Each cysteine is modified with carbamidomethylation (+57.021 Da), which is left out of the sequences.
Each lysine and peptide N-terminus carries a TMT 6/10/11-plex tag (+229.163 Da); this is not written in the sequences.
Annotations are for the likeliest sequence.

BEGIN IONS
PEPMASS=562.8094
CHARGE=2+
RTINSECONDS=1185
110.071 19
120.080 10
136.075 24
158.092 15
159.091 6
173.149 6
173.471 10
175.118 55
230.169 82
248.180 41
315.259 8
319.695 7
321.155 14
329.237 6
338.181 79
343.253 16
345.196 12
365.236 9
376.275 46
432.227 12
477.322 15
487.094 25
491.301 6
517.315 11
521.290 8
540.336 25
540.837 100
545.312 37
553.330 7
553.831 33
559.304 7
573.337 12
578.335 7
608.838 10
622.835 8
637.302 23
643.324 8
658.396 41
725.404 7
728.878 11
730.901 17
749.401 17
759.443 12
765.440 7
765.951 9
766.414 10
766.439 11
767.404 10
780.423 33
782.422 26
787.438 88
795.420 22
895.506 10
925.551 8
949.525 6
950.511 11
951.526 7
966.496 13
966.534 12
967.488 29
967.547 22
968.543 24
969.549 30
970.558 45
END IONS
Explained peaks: 175.118 (y1) | 338.181 (y2) | 780.423 (y6) | 345.196 (b1) | 432.227 (b2) | 545.312 (b3) | 658.396 (b4) | 787.438 (b5) | 158.092 (y1-NH3) | 321.155 (y2-NH3) | 517.315 (a3) | 759.443 (a5) | 136.075 (imm. Y) | 230.169 (cleaved tag)
Sequence: DSILEYR (99%)
Theoretical neutral mass: 1123.6076 Da; Precursor mass error: -3.0 ppm; Intensity explained: 38%; Bonds covered: 6 of 6; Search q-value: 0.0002

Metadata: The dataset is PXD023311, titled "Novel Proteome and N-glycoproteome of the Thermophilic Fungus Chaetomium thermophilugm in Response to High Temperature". Species sampled: Thermochaetoides thermophila. Sample conditions: strain: CGMCC 3.17990; material: mycelium; medium: CCM medium; time: 3 days growth; temperature: 30, 50 and 55 °C mixed in one TMT set; fraction: 10. Proteolytic enzyme: trypsin. Note that the data were acquired on Q Exactive Plus with HCD fragmentation.